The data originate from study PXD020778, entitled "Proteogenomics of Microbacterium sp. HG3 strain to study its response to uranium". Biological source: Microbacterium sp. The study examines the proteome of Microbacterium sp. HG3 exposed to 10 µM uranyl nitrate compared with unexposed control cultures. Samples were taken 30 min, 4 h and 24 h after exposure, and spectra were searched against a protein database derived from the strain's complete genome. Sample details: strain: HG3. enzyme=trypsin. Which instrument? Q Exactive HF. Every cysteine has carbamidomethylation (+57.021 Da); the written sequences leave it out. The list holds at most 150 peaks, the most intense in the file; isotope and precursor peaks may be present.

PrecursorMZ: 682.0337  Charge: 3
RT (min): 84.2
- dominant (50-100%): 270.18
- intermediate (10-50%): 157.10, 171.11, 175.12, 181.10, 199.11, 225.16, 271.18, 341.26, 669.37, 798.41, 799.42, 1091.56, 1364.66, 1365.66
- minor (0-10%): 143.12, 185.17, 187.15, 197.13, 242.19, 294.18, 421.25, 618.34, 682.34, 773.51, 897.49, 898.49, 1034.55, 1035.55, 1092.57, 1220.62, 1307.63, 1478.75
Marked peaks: 175.12 y1 +R, 421.25 y3 +FV, 669.37 y5 +TF, 798.41 y6 +E, 897.49 y7 +V, 1034.55 y8 +H, 1091.56 y9 +G, 1220.62 y10 +E, 1307.63 y11 +S, 1364.66 y12 +G, 157.10 b2 +VG, 270.18 b3 +I, 242.19 a3, 143.12 internal GI-CO, 171.11 internal GI, 181.10 internal PT-H2O, 197.13 internal VP, 199.11 internal PT, 271.18 b3+i, 799.42 y6+i, 1035.55 y8+i, 1092.57 y9+i, 1365.66 y12+i
Possible sequences:
- VGIVPTLGSEGHVETFFVR [0.99]
Mods: none; Molecular formula: C94H146N24O27; Calculated mass: 2043.0789 Da; Backbone bonds with an ion: 12 of 18; Observed mass: 2043.079 Da; Stretches of unproven order: V1-G2, V4-L7, T15-F16, F17-V18